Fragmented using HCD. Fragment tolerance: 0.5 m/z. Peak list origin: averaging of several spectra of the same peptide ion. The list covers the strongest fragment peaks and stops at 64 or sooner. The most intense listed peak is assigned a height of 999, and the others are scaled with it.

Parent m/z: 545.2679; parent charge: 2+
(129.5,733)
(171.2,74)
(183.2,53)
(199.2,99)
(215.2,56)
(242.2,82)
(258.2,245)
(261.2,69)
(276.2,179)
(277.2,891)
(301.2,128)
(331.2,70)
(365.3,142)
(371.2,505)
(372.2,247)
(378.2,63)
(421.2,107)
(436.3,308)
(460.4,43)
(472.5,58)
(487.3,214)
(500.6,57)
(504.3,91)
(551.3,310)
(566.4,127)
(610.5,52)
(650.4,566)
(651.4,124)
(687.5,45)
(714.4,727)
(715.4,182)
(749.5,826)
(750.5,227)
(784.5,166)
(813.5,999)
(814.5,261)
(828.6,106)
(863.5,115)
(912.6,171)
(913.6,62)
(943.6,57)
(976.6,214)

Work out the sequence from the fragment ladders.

Precursor record: m/z 545.2679 | charge 2+ | neutral mass 1088.521 Da.

With water plus a proton (19.018) as the starting point, the y ladder from the C-terminus reads:
y? 365.3: +346.3 = residues not identified by this step
y? 436.3: +71.0 = A
y? 551.3: +115.0 = D
y? 714.4: +163.1 = Y
y? 813.5: +99.1 = V
y? 976.6: +163.1 = Y
Whole peptide (MH+) minus the last y ion: 112.9 = L/I

The b ions, taken from the N-terminus, build up from a proton (1.007):
b2 277.2: +276.2 = perhaps E + F, or E + M(+15.99), or L/I + Y (order unknown)
b? 943.6: +666.4 = residues not identified by this step
Remaining mass between the last b ion and MH+ - H2O: 127.9 = K/Q

b 943.6 plus y 365.3 differs from the neutral mass plus two protons by 218.4 = perhaps A + F, or A + M(+15.99), or C + D, or M + S (order unknown)

That gives LYVYDA(218.4 Da)(K/Q); these steps do not settle the rest. Leu and Ile weigh the same, so both are written L.

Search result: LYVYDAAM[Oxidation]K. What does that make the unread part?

AM[Oxidation] weighs 218.073, for the gap of 218.4.
Whole peptide: calculated 1088.521 Da, measured 1088.521.

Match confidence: 0.99
Fragment annotation: y3 +AM[Oxidation]K 365.3 | y4 +A 436.3 | y5 +D 551.3 | y6 +Y 714.4 | y7 +V 813.5 | y8 +Y 976.6 | b2 +LY 277.2 | b8 943.6 | y2-H2O or y5++ 276.2 | y6 isotope 715.4 | y7 isotope 814.5